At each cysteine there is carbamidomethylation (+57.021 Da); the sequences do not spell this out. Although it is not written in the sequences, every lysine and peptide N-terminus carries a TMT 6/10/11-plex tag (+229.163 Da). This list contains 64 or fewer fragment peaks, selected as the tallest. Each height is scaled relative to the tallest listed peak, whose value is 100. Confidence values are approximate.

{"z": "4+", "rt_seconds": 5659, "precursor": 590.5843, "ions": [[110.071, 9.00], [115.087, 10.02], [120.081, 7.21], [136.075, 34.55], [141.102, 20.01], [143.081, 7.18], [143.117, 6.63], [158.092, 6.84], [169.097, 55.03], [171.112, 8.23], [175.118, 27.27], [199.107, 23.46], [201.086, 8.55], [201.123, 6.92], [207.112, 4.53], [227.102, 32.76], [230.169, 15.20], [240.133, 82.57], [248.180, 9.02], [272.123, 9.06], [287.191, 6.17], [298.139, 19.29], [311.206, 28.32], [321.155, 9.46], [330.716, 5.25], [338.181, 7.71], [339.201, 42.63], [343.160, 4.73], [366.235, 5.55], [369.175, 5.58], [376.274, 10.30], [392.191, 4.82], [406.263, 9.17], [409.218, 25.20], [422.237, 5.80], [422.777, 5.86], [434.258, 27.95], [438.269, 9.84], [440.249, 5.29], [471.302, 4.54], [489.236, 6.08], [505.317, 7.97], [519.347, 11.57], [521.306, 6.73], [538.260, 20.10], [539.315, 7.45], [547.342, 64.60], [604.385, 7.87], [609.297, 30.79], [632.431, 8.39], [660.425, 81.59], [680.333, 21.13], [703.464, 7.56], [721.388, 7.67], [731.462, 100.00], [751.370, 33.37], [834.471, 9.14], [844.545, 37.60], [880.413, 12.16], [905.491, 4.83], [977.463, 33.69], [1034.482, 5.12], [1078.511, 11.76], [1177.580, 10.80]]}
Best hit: GFLLALPAAVVTPEAAAEAYR (99%)
PTMs: only the fixed ones; Formula: C107[13C]4H176N25[15N]O30; Share of listed intensity explained: 88%; Bonds covered: 17 of 20; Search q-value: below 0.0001; Protein match: Phosphatidylinositol 3-kinase regulatory subunit beta (Pik3r2, O08908); Position in protein: 176-196; Protein's organism: Mus musculus; Measured neutral mass: 2358.308 Da; Order taken from the database: P7-V10
Peak identities: int(AA-28) 115.087; imm F 120.081; imm Y 136.075; int(PA-28) 141.102; int(AA) 143.081; int(AV-28) 143.117; y_1-17 158.092; int(PA) 169.097; int(AV) 171.112; y_1 175.118; int(TP) 199.107; int(EA) 201.086; int(VT) 201.123; int(PE) 227.102; cleaved tag 230.169; int(PAA) 240.133; int(EAA) 272.123; b_1 287.191; int(PEA) 298.139; y_2-17 321.155; y_2 338.181; int(PAAV) 339.201; int(EAAA) 343.160; int(PEAA) 369.175; y_3-17 392.191; a_2 406.263; y_3 409.218; b_2 434.258; int(PAAVV) 438.269; y_9^2 489.236; a_3 519.347; y_4 538.260; int(PAAVVT) 539.315; b_3 547.342; y_5 609.297; a_4 632.431; b_4 660.425; y_6 680.333; a_5 703.464; b_5 731.462; y_7 751.370; b_6 844.545; y_8 880.413; y_9 977.463; y_10 1078.511; y_11 1177.580

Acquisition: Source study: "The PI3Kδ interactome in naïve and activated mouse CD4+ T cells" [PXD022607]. Species: Mus musculus. Sample conditions: material: CD4+ T cell blasts; extract: streptavidin affinity purification; mixed: p110δ-AviTag vs control pull-down, unstimulated vs TCR-stimulated. Peptides were generated by digestion with trypsin. Which instrument and fragmentation? Q Exactive Plus and HCD.